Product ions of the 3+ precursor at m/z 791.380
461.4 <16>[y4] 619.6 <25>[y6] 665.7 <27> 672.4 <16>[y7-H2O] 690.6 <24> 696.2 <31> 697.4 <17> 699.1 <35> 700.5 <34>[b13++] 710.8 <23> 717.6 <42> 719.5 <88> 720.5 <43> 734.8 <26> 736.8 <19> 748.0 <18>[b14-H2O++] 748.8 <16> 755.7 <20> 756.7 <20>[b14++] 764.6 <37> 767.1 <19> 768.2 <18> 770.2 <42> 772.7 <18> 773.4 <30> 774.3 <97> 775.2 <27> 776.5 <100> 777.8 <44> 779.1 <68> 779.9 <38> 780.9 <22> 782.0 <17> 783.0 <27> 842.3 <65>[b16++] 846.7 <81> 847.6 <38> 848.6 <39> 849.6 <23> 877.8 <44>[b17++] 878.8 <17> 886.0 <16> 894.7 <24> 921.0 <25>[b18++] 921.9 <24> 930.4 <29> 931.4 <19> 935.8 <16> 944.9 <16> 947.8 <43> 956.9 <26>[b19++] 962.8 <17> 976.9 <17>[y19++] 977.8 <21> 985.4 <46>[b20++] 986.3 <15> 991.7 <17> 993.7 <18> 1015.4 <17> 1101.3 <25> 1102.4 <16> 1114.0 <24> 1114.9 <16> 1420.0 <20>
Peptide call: EFGSVFM(ox)DDANVALAVASAGWAK (0.60)
Measured neutral mass: 2371.118 Da

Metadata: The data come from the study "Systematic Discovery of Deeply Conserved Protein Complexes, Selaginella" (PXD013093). Taxon: Selaginella moellendorffii. Conditions of this sample: run type: fraction series; material: green tissue; extract: native protein extract, size exclusion chromatography; fraction: SEC fraction 20. Protein digestion was performed with trypsin. Spectra from Orbitrap Fusion Lumos. Fragment m/z values are accurate only to about 0.5.